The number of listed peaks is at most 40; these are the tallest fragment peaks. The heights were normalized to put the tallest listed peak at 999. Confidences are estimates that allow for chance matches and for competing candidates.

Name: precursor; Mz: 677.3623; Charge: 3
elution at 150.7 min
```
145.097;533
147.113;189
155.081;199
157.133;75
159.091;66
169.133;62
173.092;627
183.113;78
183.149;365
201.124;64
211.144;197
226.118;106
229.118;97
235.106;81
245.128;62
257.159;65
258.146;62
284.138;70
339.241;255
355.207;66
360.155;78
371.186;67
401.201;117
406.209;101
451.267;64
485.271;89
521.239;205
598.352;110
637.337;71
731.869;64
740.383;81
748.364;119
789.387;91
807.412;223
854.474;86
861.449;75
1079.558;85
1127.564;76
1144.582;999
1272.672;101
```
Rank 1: TALDFPIKPWIQVDMQK
Confidence in the match: 99%
Elemental formula: C95H148N22O25S
Mass error: -2.8 ppm
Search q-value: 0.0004
Measured neutral mass: 2029.065 Da
Residues the ladder does not order: T1-A2, L3-D4, F5-I7, P9-W10, Q12-V13, M15-Q16
Identified fragments:
```
145.097;533 <a2>
147.113;189 <y1>
155.081;199 <b2-H2O>
157.133;75 <?>
159.091;66 <imm. W>
169.133;62 <?>
173.092;627 <b2>
183.113;78 <?>
183.149;365 <int(PI-CO)>
201.124;64 <int(LD-CO)>
211.144;197 <int(PI)>
226.118;106 <?>
229.118;97 <int(LD)>
235.106;81 <?>
245.128;62 <int(FP)>
257.159;65 <y2-H2O>
258.146;62 <y2-NH3>
284.138;70 <int(PW)>
339.241;255 <int(PIK)>
355.207;66 <?>
360.155;78 <int(DFP)>
371.186;67 <?>
401.201;117 <b4>
406.209;101 <y3>
451.267;64 <?>
485.271;89 <?>
521.239;205 <y4>
598.352;110 <?>
637.337;71 <?>
731.869;64 <?>
740.383;81 <?>
748.364;119 <y6>
789.387;91 <?>
807.412;223 <?>
854.474;86 <?>
861.449;75 <y7>
1079.558;85 <?>
1127.564;76 <y9-NH3>
1144.582;999 <y9>
1272.672;101 <y10>
```

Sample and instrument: Proteolytic enzyme: trypsin. The peptides were measured on Q Exactive Plus.